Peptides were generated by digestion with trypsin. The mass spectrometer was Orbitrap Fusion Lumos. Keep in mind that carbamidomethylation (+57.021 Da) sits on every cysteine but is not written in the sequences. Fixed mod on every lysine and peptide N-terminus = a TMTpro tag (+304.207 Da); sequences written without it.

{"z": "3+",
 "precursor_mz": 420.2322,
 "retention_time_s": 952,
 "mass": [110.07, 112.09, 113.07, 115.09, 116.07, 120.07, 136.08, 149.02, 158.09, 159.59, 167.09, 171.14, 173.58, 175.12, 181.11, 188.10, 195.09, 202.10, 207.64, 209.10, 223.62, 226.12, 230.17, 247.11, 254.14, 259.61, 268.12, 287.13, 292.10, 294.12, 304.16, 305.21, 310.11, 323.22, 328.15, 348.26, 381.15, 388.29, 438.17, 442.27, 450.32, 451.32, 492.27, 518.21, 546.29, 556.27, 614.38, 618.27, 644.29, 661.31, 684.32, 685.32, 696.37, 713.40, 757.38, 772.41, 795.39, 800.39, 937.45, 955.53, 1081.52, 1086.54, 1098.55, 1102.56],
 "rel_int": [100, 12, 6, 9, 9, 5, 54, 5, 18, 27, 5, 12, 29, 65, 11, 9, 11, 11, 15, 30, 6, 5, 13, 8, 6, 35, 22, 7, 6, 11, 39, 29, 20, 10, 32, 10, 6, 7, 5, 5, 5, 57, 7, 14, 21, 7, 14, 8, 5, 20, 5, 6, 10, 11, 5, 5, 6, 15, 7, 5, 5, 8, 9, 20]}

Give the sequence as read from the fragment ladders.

The precursor at m/z 420.2322 with charge 3+ has a neutral mass of 1257.675 Da.

Start at 19.018 (water plus a proton) and follow the y series from the C-terminus:
y1 175.12: +156.10 = R
y2 304.16: +129.04 = E
y4 546.29: +242.13 = maybe E + L/I; order not shown
y5 661.31: +115.02 = D
Spacing between the final y ion and MH+: 597.37 = maybe H + R, after taking off the terminal +304.21; order not shown

Starting from a proton (1.007), the b series reads from the N-terminus:
b1 442.27: +441.26 = H with the terminal +304.21
b3 713.40: +271.13 = maybe D + R; order not shown
b5 955.53: +242.13 = maybe E + L/I; order not shown
Delta mass, final b ion to full peptide (MH+ minus water): 285.14 = maybe E + R, or V + W; order not shown

Between the cleavages of b 442.27 and y 661.31, by the precursor mass: 156.11 = R

Together the steps give HRD{242.13}ER, with each open stretch written as its mass.

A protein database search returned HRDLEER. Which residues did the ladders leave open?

LE accounts for the 242.13 gap (calc. 242.127).
The peptide's calculated mass is 1257.675 Da.

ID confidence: very high
Identified fragments: imm(H) at 110.07; imm(R-NH3) at 112.09; y1-NH3+ at 158.09; y1+ at 175.12; y2-NH3+ at 287.13; y2+ at 304.16; whole tag at 305.21; b1+ at 442.27; y4+ at 546.29; y5-NH3+ at 644.29; y5+ at 661.31; b3-NH3+ at 696.37; b3+ at 713.40; y6-NH3+ at 800.39; b5+ at 955.53